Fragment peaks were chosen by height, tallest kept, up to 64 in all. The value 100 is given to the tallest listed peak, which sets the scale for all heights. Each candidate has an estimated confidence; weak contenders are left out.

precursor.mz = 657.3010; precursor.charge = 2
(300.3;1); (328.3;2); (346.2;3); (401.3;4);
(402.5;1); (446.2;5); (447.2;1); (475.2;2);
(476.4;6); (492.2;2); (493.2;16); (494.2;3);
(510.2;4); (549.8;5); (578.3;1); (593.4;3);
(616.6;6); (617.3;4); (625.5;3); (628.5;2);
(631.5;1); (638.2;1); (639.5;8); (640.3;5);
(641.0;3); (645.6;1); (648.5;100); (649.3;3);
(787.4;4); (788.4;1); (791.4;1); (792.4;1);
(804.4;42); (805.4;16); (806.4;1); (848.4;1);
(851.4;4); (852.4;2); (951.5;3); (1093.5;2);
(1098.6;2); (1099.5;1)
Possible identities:
1. QSFM(ox)PNFNQGK, 99%
PTMs: oxidation on M4
Chemical formula: C57H84N16O18S
Share of listed intensity explained: 80%
Cleavages seen: 5 of 10
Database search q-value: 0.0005
Observed mass: 1312.587 Da
Order taken from the database: Q1-S2, P5-N6, N8-K11
Assigned peaks:
(300.3;1) <?>; (328.3;2) <?>; (346.2;3) <b3-NH3>; (401.3;4) <?>;
(402.5;1) <?>; (446.2;5) <y4>; (447.2;1) <y4 M+1>; (475.2;2) <?>;
(476.4;6) <y8^2>; (492.2;2) <b4-H2O>; (493.2;16) <b4-NH3>; (494.2;3) <b4-NH3 M+1>;
(510.2;4) <b4>; (549.8;5) <y9^2>; (578.3;1) <?>; (593.4;3) <y5>;
(616.6;6) <?>; (617.3;4) <?>; (625.5;3) <?>; (628.5;2) <?>;
(631.5;1) <?>; (638.2;1) <?>; (639.5;8) <?>; (640.3;5) <?>;
(641.0;3) <?>; (645.6;1) <?>; (648.5;100) <parent-H2O^2>; (649.3;3) <?>;
(787.4;4) <y7-NH3>; (788.4;1) <y7-NH3 M+1>; (791.4;1) <?>; (792.4;1) <?>;
(804.4;42) <y7>; (805.4;16) <y7 M+1>; (806.4;1) <?>; (848.4;1) <?>;
(851.4;4) <b7-NH3>; (852.4;2) <b7-NH3 M+1>; (951.5;3) <y8>; (1093.5;2) <?>;
(1098.6;2) <y9>; (1099.5;1) <y9 M+1>

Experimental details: Species in the dataset: Bathymodiolus thermophilus and Bathymodiolus azoricus. Sample details: material: gill tissue. The enzyme used for digestion was trypsin. Fragment masses are of low resolution, good to about 0.5 m/z.